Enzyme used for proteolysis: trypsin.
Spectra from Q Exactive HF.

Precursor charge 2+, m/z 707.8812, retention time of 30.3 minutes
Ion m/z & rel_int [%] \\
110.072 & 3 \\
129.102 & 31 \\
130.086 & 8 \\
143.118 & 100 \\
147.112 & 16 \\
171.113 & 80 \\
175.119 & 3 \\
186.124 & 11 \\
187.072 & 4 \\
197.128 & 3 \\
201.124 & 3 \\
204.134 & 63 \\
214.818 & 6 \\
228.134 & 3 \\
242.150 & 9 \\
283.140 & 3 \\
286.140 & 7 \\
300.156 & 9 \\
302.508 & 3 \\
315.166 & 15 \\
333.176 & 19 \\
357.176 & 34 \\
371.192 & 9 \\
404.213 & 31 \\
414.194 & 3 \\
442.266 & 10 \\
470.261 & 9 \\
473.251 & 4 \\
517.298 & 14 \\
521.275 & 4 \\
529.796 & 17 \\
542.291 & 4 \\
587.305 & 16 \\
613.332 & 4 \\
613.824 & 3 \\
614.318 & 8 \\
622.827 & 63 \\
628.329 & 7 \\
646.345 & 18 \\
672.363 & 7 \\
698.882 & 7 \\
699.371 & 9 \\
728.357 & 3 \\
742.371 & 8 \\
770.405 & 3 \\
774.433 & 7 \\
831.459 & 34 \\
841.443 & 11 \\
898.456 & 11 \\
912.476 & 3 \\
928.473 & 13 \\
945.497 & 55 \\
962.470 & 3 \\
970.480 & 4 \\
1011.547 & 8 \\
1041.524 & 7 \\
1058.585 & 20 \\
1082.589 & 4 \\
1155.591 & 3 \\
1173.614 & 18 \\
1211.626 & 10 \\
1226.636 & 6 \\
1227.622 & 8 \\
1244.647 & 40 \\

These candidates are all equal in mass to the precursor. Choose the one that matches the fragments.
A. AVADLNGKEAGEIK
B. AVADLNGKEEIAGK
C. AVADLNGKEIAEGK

(C)
The b and y ion matches total 19 for A, 21 for B and 25 for C.

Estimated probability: 0.99
Labelled peaks: y1-H2O = 129.102, y1-NH3 = 130.086, a2 = 143.118, y1 = 147.112, b2 = 171.113, y2-H2O = 186.124, internal AD = 187.072, y2 = 204.134, internal LN = 228.134, b3 = 242.150, internal VAD = 286.140, internal ADL = 300.156, y3-H2O = 315.166, y3 = 333.176, b4 = 357.176, internal IAEG = 371.192, y4 = 404.213, a5 = 442.266, b5 = 470.261, y9^2 = 473.251, y5 = 517.298, y10-NH3^2 = 521.275, y10^2 = 529.796, y11^2 = 587.305, y12-H2O^2 = 613.824, y12-NH3^2 = 614.318, y12^2 = 622.827, y6-H2O = 628.329, y6 = 646.345, y13^2 = 672.363, parent-H2O^2 = 698.882, parent-NH3^2 = 699.371, y7 = 774.433, y8 = 831.459, b9 = 898.456, y9-NH3 = 928.473, y9 = 945.497, b10 = 1011.547, y10 = 1058.585, b11 = 1082.589, y11-H2O = 1155.591, y11 = 1173.614, b12 = 1211.626, y12-H2O = 1226.636, y12-NH3 = 1227.622, y12 = 1244.647